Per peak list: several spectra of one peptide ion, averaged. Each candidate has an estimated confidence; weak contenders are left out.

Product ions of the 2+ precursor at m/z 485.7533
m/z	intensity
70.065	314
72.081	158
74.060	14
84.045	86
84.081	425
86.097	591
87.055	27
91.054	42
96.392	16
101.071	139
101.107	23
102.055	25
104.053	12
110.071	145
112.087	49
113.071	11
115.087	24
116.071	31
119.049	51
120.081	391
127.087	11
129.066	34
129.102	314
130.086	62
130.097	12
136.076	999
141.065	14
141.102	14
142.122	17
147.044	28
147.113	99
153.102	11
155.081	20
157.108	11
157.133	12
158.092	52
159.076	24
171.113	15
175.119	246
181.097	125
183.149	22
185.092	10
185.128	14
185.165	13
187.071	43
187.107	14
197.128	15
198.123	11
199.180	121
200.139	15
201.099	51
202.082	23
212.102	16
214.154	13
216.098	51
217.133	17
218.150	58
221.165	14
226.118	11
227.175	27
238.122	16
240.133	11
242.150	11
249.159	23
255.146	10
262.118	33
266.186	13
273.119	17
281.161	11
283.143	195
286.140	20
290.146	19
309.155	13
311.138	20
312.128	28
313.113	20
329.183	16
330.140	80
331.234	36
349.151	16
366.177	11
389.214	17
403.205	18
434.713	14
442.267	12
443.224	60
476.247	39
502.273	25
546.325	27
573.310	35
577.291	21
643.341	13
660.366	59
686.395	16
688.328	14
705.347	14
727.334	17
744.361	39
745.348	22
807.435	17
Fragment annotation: [(147.113, "y1"), (218.150, "y2"), (331.234, "y3"), (546.325, "y5"), (660.366, "y6"), (807.435, "y7"), (311.138, "b2"), (129.102, "y1-H2O"), (130.086, "y1-NH3"), (200.139, "y2-H2O"), (442.267, "y4-NH3"), (643.341, "y6-NH3"), (283.143, "a2"), (157.133, "internal-IA-CO"), (185.128, "internal-IA"), (202.082, "internal-NS"), (214.154, "internal-QI-CO"), (216.098, "internal-SQ"), (242.150, "internal-QI"), (262.118, "internal-FN"), (312.128, "internal-NSQ-H2O"), (329.183, "internal-SQI"), (330.140, "internal-NSQ"), (349.151, "internal-FNS"), (443.224, "internal-NSQI"), (84.045, "imm(Q-NH3)"), (84.081, "imm(K-NH3)"), (86.097, "imm(L/I)"), (87.055, "imm(N)"), (101.071, "imm(Q)"), (101.107, "imm(K)"), (120.081, "imm(F)"), (136.076, "imm(Y)")]
Best hit: YFNSQIAK
ID confidence: 0.99
Lower-ranked matches: -
Bonds covered: 6 of 7; Order taken from the database: S4-Q5

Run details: The biological material was derived from Escherichia coli. Dissociation method: HCD.